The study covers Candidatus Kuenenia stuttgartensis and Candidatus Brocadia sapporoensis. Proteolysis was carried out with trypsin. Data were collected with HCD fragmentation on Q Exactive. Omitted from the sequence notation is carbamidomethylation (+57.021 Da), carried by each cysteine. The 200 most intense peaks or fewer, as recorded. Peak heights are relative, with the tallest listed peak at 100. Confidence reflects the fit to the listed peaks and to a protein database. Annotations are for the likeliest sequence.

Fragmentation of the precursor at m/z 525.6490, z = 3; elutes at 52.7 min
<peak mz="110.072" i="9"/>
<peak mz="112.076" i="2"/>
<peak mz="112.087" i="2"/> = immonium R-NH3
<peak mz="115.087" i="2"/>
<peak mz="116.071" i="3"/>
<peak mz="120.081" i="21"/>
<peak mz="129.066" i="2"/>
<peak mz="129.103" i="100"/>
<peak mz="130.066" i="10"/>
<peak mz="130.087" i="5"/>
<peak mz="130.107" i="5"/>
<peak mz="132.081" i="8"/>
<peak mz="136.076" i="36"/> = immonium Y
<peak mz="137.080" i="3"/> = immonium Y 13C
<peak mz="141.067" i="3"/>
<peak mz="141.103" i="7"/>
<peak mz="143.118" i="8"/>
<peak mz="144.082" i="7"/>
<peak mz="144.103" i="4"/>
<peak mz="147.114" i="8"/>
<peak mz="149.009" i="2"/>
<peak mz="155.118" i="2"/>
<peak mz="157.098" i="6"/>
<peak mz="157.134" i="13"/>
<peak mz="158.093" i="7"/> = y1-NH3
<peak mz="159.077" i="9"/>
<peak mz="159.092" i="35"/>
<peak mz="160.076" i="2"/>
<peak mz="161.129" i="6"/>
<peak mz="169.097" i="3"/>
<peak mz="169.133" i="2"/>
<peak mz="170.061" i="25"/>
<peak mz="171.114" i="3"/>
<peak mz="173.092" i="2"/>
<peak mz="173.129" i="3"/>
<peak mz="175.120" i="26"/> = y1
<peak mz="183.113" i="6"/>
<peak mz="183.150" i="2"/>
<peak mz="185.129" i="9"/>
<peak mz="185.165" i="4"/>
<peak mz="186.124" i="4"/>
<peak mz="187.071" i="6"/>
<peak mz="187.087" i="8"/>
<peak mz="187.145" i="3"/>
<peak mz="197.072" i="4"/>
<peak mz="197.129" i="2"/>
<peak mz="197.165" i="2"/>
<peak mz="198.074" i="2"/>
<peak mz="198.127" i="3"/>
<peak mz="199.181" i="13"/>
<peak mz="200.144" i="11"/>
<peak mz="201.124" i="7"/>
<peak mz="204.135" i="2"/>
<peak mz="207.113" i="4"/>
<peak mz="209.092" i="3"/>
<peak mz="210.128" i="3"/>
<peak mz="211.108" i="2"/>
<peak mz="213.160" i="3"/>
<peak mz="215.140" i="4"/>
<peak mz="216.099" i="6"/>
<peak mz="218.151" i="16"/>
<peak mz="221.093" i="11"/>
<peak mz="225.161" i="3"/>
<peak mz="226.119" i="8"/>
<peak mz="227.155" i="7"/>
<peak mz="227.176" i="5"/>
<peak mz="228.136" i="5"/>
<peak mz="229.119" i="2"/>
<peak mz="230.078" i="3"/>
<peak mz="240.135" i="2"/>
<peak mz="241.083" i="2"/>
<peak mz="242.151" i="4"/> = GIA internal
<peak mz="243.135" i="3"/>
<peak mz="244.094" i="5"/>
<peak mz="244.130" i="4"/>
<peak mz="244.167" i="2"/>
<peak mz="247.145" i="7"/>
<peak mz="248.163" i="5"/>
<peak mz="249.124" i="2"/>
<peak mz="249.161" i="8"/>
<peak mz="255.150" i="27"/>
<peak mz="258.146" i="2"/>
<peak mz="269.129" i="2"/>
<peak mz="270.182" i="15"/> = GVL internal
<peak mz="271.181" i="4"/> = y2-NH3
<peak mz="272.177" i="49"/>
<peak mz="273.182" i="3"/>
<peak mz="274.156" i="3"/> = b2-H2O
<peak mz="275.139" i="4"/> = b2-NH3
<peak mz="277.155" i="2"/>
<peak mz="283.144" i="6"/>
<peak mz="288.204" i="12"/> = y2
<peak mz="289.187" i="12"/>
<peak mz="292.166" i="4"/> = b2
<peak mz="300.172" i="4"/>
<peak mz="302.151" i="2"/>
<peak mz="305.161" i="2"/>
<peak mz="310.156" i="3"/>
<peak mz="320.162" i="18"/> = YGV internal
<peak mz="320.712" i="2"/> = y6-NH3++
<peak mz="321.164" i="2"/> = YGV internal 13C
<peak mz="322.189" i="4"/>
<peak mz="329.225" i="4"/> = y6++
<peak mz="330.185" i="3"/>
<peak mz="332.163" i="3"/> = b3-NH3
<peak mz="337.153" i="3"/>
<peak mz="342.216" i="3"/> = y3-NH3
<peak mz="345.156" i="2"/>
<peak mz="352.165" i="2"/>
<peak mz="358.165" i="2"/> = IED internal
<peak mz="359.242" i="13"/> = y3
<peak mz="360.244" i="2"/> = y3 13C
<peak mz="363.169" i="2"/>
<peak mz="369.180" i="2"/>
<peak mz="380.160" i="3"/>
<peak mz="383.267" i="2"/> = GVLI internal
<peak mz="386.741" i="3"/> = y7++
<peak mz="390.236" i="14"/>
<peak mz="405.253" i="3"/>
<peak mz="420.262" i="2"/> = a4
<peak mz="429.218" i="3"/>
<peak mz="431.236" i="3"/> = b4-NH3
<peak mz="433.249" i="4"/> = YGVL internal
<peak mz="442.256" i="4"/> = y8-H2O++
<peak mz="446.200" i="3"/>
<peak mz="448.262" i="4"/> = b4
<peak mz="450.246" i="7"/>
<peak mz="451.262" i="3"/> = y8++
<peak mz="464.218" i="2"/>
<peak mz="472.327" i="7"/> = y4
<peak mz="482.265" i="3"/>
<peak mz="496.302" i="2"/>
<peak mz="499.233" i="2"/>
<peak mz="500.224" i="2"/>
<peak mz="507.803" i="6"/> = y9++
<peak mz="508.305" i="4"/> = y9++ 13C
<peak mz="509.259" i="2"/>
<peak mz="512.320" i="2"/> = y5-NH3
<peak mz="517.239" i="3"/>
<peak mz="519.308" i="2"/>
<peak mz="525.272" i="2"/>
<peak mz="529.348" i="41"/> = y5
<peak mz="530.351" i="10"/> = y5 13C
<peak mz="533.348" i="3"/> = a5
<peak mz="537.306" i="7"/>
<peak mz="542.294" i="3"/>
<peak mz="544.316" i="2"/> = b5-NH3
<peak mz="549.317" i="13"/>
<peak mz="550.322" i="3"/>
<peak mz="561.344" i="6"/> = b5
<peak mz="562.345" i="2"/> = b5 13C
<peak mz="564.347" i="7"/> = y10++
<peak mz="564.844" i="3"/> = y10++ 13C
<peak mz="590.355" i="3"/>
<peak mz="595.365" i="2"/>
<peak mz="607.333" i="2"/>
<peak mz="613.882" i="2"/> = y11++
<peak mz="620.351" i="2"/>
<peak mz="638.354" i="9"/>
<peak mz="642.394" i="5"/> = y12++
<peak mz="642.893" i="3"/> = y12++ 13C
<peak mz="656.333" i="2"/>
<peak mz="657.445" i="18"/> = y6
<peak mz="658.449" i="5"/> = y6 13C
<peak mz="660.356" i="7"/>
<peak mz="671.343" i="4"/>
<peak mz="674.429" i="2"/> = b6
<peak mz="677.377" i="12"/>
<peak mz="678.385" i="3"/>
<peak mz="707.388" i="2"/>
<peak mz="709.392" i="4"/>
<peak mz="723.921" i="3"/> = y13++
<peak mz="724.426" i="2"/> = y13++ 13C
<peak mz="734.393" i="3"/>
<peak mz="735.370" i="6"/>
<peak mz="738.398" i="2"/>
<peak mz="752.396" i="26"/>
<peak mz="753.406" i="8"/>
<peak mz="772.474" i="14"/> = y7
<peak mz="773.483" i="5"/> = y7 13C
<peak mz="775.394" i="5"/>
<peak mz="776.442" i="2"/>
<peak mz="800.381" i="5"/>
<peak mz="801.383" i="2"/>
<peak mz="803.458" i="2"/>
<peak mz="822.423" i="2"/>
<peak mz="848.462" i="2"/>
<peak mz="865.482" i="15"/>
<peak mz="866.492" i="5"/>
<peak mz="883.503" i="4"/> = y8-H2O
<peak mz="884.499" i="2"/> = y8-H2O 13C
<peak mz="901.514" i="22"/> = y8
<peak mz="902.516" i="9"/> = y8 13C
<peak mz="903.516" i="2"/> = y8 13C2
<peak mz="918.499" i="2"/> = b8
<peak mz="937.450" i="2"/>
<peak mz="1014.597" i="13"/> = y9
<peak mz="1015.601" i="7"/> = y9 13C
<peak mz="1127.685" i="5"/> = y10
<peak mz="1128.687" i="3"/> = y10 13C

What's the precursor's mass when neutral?
Applying (m/z − 1.00728) × 3 yields 1573.925 Da.

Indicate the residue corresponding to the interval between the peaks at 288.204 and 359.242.
A difference of 71.038 is observed; it matches alanine (A), residue mass 71.037.

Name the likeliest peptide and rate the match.
1. KYGVLIEDKGIALR | 99%

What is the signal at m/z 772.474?
Peak m/z 772.474 -> y7: the last 7 residues (DKGIALR), charge 1+.